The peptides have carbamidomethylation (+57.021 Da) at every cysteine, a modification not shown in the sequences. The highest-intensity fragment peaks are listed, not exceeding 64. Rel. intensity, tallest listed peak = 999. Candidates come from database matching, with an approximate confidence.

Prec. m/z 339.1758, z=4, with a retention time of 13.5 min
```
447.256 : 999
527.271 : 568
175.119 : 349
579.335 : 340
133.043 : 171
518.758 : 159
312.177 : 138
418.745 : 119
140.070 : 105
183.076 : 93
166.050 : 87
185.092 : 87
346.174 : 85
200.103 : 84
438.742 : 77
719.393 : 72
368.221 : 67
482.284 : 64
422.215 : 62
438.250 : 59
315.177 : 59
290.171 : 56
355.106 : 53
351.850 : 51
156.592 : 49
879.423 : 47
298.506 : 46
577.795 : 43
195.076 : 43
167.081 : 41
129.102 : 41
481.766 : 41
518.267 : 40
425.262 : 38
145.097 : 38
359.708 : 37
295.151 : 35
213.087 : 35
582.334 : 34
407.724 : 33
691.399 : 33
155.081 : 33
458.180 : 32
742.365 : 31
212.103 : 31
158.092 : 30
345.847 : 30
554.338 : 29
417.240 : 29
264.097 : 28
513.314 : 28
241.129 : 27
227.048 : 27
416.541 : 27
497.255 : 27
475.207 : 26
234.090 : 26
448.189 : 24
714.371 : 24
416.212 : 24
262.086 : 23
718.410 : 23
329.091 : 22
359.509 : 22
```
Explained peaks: 133.043 -> immonium C(cam) | 155.081 -> internal PG | 156.592 -> y2++ | 158.092 -> y1-NH3+ | 175.119 -> y1+ | 183.076 -> b2-NH3+ | 200.103 -> b2+ | 234.090 -> internal TC-CO | 262.086 -> internal TC | 290.171 -> y5++ | 295.151 -> y2-NH3+ | 298.506 -> y8+++ | 312.177 -> y2+ | 315.177 -> internal GTR | 351.850 -> y9+++ | 359.708 -> y6-NH3++ | 368.221 -> y6++ | 418.745 -> y7++ | 425.262 -> y3+ | 438.250 -> y8-H2O++ | 438.742 -> y8-NH3++ | 447.256 -> y8++ | 475.207 -> internal CGTR | 482.284 -> y4+ | 518.267 -> y9-H2O++ | 518.758 -> y9-NH3++ | 527.271 -> y9++ | 577.795 -> y10++ | 579.335 -> y5+ | 718.410 -> y6-NH3+
Peptide matches:
- AQTCGTRPGLHR, near certain
Modifications: only the fixed ones
Molecular formula: C54H92N22O17S
Precursor error: +0.7 ppm
Intensity explained: 74%
Backbone bonds with an ion: 10 of 11
Source protein: IgGFc-binding protein (FCGBP, Q9Y6R7)
Neutral mass: 1352.674 Da
Residues whose order the peaks leave open: A1-Q2

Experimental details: The sample was taken from Homo sapiens. The sample: clinical group: histologically normal; time: fetal; material: gut; extract: basic reversed-phase peptide fractionation; method: basic reversed-phase fractionation, LTQ Orbitrap Elite; fraction: 24. Spectra were acquired by HCD fragmentation.